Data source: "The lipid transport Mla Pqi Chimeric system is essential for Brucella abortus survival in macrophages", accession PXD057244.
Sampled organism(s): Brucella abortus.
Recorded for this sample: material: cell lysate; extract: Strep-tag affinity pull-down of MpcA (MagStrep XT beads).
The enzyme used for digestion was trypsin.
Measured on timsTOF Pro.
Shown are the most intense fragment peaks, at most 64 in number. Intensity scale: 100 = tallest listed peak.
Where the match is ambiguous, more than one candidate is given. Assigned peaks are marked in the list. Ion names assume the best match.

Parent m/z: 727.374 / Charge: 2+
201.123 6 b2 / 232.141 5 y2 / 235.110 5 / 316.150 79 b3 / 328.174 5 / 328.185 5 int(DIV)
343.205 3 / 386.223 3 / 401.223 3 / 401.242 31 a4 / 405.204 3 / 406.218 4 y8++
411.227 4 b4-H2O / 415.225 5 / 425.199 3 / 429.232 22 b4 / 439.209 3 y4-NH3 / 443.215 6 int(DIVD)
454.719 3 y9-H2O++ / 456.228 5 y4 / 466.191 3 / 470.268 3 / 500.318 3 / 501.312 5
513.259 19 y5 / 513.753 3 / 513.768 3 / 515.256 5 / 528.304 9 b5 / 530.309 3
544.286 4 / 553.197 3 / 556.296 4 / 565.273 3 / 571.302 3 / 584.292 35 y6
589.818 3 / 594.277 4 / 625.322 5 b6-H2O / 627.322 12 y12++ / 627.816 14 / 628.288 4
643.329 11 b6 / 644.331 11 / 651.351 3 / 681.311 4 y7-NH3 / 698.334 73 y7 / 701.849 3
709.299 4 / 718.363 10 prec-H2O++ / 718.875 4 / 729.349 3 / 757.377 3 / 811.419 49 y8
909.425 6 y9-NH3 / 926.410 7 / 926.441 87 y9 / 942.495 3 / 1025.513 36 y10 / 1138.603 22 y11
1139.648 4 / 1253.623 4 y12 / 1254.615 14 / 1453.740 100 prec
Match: SIDIVDINAGSHGR
Match confidence: 0.99
Competing matches: none close
Formula: C60H100N20O22; Intensity explained: 80%; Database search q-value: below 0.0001; Protein: Saccharopine dehydrogenase family protein (BruAb1_0361, Q57F24); Protein positions: 173-186; Organism: Brucella abortus; Order taken from the database: S1-I2, S11-H12, G13-R14